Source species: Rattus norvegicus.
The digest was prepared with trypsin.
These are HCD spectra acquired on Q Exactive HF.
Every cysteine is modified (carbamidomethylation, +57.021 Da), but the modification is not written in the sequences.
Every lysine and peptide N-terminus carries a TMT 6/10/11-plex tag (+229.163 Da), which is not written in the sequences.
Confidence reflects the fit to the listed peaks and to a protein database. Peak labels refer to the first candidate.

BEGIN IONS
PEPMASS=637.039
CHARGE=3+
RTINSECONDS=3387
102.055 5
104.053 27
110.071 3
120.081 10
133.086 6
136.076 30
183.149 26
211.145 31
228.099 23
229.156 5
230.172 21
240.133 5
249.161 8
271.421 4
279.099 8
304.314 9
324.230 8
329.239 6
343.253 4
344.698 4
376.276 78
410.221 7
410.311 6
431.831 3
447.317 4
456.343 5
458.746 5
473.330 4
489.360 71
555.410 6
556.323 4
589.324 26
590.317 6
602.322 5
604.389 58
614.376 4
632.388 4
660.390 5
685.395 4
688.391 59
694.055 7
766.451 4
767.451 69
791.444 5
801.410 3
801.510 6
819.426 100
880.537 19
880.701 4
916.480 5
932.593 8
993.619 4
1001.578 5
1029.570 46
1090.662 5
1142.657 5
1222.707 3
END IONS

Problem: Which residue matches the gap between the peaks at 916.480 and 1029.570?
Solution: Between the peaks lies a gap of 113.090, matching leucine or isoleucine (L/I), for which the residue mass is 113.084.

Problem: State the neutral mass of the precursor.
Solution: 1908.095 Da, from (m/z − 1.00728) × 3.

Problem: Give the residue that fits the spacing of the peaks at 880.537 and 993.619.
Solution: They sit 113.082 apart, and that matches leucine or isoleucine (L/I) (residue mass 113.084).

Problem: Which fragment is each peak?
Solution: b5 = 819.426, y1 = 376.276, y2 = 489.360, y4 = 767.451, b4 = 688.391, y3 = 604.389, b7 = 1029.570, internal PL = 211.145, imm Y = 136.076, imm M = 104.053, b3 = 589.324, internal PL-CO = 183.149, intact tag = 230.172, y5 = 880.537, internal PLI = 324.230, internal YD = 279.099, b1 = 329.239, y7 = 1090.662, b8 = 1142.657, b6 = 916.480, internal PLIYD = 602.322, a7 = 1001.578, imm E = 102.055, y6 = 993.619

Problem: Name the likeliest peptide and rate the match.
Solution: VMEVMPLIYDLK
How sure: 0.99

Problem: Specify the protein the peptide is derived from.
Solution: Pyruvate dehydrogenase phosphatase regulatory subunit, mitochondrial (Pdpr, A0A8I5ZQQ3), residues 483 to 494.